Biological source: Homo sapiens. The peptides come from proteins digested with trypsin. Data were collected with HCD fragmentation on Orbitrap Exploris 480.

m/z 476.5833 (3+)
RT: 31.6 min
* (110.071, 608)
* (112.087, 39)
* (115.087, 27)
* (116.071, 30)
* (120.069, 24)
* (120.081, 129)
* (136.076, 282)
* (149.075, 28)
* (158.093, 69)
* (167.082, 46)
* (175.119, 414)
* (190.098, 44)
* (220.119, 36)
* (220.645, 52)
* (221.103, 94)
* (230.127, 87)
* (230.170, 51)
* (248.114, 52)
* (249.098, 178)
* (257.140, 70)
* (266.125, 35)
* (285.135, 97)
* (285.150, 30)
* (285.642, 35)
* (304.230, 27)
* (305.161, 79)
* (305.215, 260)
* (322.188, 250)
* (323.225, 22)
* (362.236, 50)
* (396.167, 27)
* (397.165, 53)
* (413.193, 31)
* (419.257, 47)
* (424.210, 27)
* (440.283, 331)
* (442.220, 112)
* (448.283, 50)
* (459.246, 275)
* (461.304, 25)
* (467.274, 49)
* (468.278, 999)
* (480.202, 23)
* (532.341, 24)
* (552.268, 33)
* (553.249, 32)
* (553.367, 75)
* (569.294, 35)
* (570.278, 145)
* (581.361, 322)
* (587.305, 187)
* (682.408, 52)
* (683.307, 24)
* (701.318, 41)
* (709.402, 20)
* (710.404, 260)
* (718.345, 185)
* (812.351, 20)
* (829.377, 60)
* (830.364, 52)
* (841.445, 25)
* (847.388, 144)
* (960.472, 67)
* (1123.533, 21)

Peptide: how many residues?
Length: 8 residues.

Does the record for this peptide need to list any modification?
Yes, the peptide bears a TMTpro tag on the N-terminus.

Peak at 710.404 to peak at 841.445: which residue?
The gap amounts to 131.041; the matching residue is methionine (M) at residue mass 131.040.

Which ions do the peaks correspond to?
175.119 is y1, 322.188 is y2, 459.246 is y3, 230.127 is y3++, 587.305 is y4, 718.345 is y5, 847.388 is y6, 960.472 is y7, 468.278 is b1, 581.361 is b2, 710.404 is b3, 841.445 is b4, 158.093 is y1-NH3, 305.161 is y2-NH3, 442.220 is y3-NH3, 569.294 is y4-H2O, 570.278 is y4-NH3, 285.642 is y4-NH3++, 701.318 is y5-NH3, 829.377 is y6-H2O, 830.364 is y6-NH3, 440.283 is a1, 553.367 is a2, 682.408 is a3, 257.140 is HF-CO internal, 266.125 is QH internal, 285.135 is HF internal, 397.165 is MQH internal, 413.193 is QHF internal, 110.071 is immonium H, 112.087 is immonium R-NH3, 120.081 is immonium F, 136.076 is immonium Y, 305.215 is tag ion

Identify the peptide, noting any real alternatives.
1. (+304.21)-YIEMQHFR (very strong, 99%)

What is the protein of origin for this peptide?
ATP-dependent DNA/RNA helicase DHX36 (DHX36, Q9H2U1), residues 197 to 204.